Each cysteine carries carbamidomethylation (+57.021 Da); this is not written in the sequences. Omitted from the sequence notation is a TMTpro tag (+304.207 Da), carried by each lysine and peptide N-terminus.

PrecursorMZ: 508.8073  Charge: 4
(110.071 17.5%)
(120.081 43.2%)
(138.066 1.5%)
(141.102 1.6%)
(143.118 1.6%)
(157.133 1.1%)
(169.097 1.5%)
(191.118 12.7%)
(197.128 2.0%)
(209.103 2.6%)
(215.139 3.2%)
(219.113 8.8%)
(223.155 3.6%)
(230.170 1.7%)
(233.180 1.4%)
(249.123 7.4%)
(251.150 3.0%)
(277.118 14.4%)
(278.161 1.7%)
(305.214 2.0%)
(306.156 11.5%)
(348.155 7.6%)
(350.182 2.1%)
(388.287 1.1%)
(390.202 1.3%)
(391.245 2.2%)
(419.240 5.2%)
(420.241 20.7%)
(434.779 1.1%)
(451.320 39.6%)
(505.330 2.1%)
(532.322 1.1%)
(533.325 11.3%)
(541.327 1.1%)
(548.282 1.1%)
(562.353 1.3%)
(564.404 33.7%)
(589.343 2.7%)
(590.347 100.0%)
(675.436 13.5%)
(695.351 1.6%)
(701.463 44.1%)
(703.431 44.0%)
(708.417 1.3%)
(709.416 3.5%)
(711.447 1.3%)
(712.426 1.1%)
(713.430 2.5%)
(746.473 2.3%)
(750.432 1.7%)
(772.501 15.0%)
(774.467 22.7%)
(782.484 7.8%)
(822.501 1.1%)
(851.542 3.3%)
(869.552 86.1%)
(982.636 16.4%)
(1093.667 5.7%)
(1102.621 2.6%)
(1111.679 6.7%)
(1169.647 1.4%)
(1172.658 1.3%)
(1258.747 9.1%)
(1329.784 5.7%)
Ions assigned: H immonium = 110.071 | F immonium = 120.081 | internal PA-CO = 141.102 | internal PA = 169.097 | internal AF-CO = 191.118 | internal AH = 209.103 | internal AF = 219.113 | internal HI-CO = 223.155 | internal FE-CO = 249.123 | internal HI = 251.150 | internal FE = 277.118 | intact tag = 305.214 | internal PAH = 306.156 | internal AFE = 348.155 | internal FEI = 390.202 | internal IPAH = 419.240 | b1 = 420.241 | y1 = 451.320 | a2 = 505.330 | b2 = 533.325 | a3 = 562.353 | y2 = 564.404 | b3 = 590.347 | a4 = 675.436 | y3 = 701.463 | b4 = 703.431 | y10-NH3^2 = 713.430 | a5 = 746.473 | y4 = 772.501 | b5 = 774.467 | y5 = 869.552 | y6 = 982.636 | y7-H2O = 1093.667 | y7 = 1111.679 | y8 = 1258.747 | y9 = 1329.784
ID: DLGLAFEIPAHIK
Match probability: 0.99
Mods: only the fixed ones | Formula: C83[13C]14H156N18[15N]4O24 | Precursor mass error: -0.6 ppm | Intensity explained: 92% | Protein match: ATP-dependent RNA helicase DDX1 (Ddx1, Q641Y8) | Protein positions: 211-223 | Observed mass: 2031.200 Da | Order not fixed by the main ion series: none

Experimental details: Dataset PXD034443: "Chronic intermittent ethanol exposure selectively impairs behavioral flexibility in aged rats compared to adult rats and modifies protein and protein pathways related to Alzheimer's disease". Sample origin: Rattus norvegicus. Experimental condition: material: hippocampus; time: aged (70 weeks old at start); tmt mix: ethanol gavage and water gavage rats; fraction: 10. The protease here was trypsin. Recorded on Q Exactive HF.